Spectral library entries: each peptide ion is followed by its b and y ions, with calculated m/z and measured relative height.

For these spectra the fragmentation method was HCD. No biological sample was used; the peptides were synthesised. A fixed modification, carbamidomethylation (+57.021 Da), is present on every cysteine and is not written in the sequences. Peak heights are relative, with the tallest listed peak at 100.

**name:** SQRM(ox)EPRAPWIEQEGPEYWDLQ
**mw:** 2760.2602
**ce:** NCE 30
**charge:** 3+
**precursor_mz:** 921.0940
    [147.076,100.0] (y1)
    [216.098,0.9] (b2)
    [260.160,49.1] (y2)
    [372.199,2.3] (b3)
    [375.187,7.4] (y3)
    [451.219,2.9] (b7^2+)
    [486.738,3.3] (b8^2+)
    [519.234,1.2] (b4)
    [561.267,9.2] (y4)
    [628.304,8.6] (b10^2+)
    [648.277,13.9] (b5)
    [684.846,20.4] (b11^2+)
    [724.330,2.2] (y5)
    [749.367,20.8] (b12^2+)
    [813.396,15.8] (b13^2+)
    [877.918,36.1] (b14^2+)
    [906.428,30.0] (b15^2+)
    [950.425,2.3] (y7)
    [954.955,1.0] (b16^2+)
    [1007.447,2.6] (y8)
    [1019.476,63.0] (b17^2+)
    [1069.521,13.6] (b9)
    [1101.008,34.4] (b18^2+)
    [1194.047,9.0] (b19^2+)
    [1251.561,58.8] (b20^2+)
    [1308.103,8.5] (b21^2+)
END

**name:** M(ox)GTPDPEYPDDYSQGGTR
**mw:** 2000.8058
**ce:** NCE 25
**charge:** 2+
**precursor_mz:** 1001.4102
    [175.119,1.6] (y1)
    [205.064,34.3] (b2)
    [276.167,0.9] (y2)
    [306.112,34.0] (b3)
    [333.188,1.4] (y3)
    [390.210,6.5] (y4)
    [403.165,0.5] (b4)
    [518.192,22.6] (b5)
    [518.268,2.9] (y5)
    [548.239,0.6] (y10^2+)
    [605.300,6.6] (y6)
    [615.244,0.7] (b6)
    [629.770,2.0] (y11^2+)
    [742.818,37.4] (y13^2+)
    [744.287,7.5] (b7)
    [768.363,9.3] (y7)
    [800.332,2.0] (y14^2+)
    [848.858,100.0] (y15^2+)
    [883.390,6.3] (y8)
    [899.382,14.4] (y16^2+)
    [907.350,24.4] (b8)
    [927.892,1.5] (y17^2+)
    [998.417,2.8] (y9)
    [1004.403,0.6] (b9)
    [1095.470,86.7] (y10)
    [1119.430,1.2] (b10)
    [1234.457,1.8] (b11)
    [1258.533,21.5] (y11)
    [1387.576,2.2] (y12)
    [1397.520,1.3] (b12)
    [1484.629,59.7] (y13)
    [1599.656,3.2] (y14)
    [1612.611,1.1] (b14)
    [1696.708,29.6] (y15)
    [1827.701,0.4] (b17)
END

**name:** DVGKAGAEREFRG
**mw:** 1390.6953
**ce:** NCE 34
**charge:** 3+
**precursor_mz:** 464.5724
    [215.103,4.7] (b2)
    [232.140,0.4] (y2)
    [272.124,0.4] (b3)
    [332.680,2.7] (y5^2+)
    [379.209,7.2] (y3)
    [397.201,0.4] (y6^2+)
    [400.219,0.2] (b4)
    [432.720,1.0] (y7^2+)
    [461.230,10.4] (y8^2+)
    [471.256,0.4] (b5)
    [496.749,44.3] (y9^2+)
    [508.251,1.7] (y4)
    [560.797,14.7] (y10^2+)
    [580.788,9.2] (b11^2+)
    [589.307,100.0] (y11^2+)
    [638.841,1.2] (y12^2+)
    [664.353,0.6] (y5)
    [992.491,0.2] (y9)
END

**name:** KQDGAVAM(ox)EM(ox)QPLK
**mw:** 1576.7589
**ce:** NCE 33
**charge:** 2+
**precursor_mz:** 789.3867
    [147.113,31.2] (y1)
    [257.161,20.6] (b2)
    [260.197,9.8] (y2)
    [357.250,100.0] (y3)
    [372.188,36.5] (b3)
    [429.209,3.3] (b4)
    [473.719,5.0] (b9^2+)
    [485.308,7.7] (y4)
    [500.246,24.3] (b5)
    [547.236,6.1] (b10^2+)
    [599.315,37.9] (b6)
    [611.266,3.0] (b11^2+)
    [632.344,17.0] (y5)
    [670.352,20.0] (b7)
    [716.334,10.5] (b13^2+)
    [761.386,15.1] (y6)
    [817.387,8.9] (b8)
    [908.422,13.8] (y7)
    [946.430,8.3] (b9)
    [979.459,40.2] (y8)
    [1078.527,24.9] (y9)
    [1149.564,4.6] (y10)
    [1206.586,18.0] (y11)
    [1221.524,18.4] (b11)
    [1321.613,28.5] (y12)
    [1431.661,3.3] (b13)
    [1449.671,8.3] (y13)
END

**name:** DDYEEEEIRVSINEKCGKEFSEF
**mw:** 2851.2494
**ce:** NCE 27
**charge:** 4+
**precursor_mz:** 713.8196
    [166.086,25.0] (y1)
    [231.061,30.1] (b2)
    [394.124,8.9] (b3)
    [523.167,2.8] (b4)
    [566.261,3.0] (y9^2+)
    [648.328,10.9] (y16^3+)
    [687.803,5.5] (y11^2+)
    [691.342,11.8] (y17^3+)
    [734.356,28.9] (y18^3+)
    [777.370,81.0] (y19^3+)
    [787.861,3.9] (y13^2+)
    [820.385,87.8] (y20^3+)
    [874.739,100.0] (y21^3+)
    [913.081,3.8] (y22^3+)
    [971.988,3.2] (y16^2+)
    [1003.419,8.1] (y8)
END

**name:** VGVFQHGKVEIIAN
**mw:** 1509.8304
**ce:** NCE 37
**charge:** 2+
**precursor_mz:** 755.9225
    [133.061,100.0] (y1)
    [157.097,30.5] (b2)
    [204.098,54.4] (y2)
    [256.166,58.9] (b3)
    [317.182,5.3] (y3)
    [403.234,7.6] (b4)
    [422.250,4.9] (y8^2+)
    [427.238,12.9] (b8^2+)
    [430.266,3.0] (y4)
    [476.772,19.3] (b9^2+)
    [531.293,10.0] (b5)
    [541.293,53.2] (b10^2+)
    [554.809,3.4] (y10^2+)
    [597.835,19.6] (b11^2+)
    [668.352,34.5] (b6)
    [725.373,21.8] (b7)
    [853.468,31.0] (b8)
    [952.536,17.2] (b9)
    [980.552,7.4] (y9)
    [1081.579,58.2] (b10)
    [1194.663,26.8] (b11)
    [1307.747,5.0] (b12)
END

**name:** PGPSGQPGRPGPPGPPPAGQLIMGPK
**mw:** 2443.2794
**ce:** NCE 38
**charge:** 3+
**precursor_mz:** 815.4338
    [147.113,21.4] (y1)
    [155.081,73.7] (b2)
    [244.166,64.6] (y2)
    [252.134,13.4] (b3)
    [301.187,100.0] (y3)
    [339.166,9.0] (b4)
    [396.188,6.1] (b5)
    [417.714,4.3] (b9^2+)
    [432.228,69.8] (y4)
    [466.241,4.0] (b10^2+)
    [494.752,4.8] (b11^2+)
    [524.246,15.3] (b6)
    [543.278,11.1] (b12^2+)
    [545.312,18.4] (y5)
    [554.813,13.5] (y11^2+)
    [591.804,7.1] (b13^2+)
    [603.339,4.8] (y12^2+)
    [620.315,16.5] (b14^2+)
    [658.396,10.1] (y6)
    [668.841,5.0] (b15^2+)
    [728.903,8.1] (y15^2+)
    [801.413,4.5] (b18^2+)
    [834.422,14.3] (b9)
    [843.476,14.0] (y8)
    [893.953,8.0] (b20^2+)
    [912.501,4.9] (y19^2+)
    [914.513,8.2] (y9)
    [961.027,36.4] (y20^2+)
    [988.496,12.5] (b11)
    [1011.566,21.2] (y10)
    [1053.568,6.7] (y22^2+)
    [1085.549,11.3] (b12)
    [1108.618,25.1] (y11)
    [1205.671,4.9] (y12)
    [1239.623,8.1] (b14)
    [1262.693,4.8] (y13)
    [1359.745,4.9] (y14)
END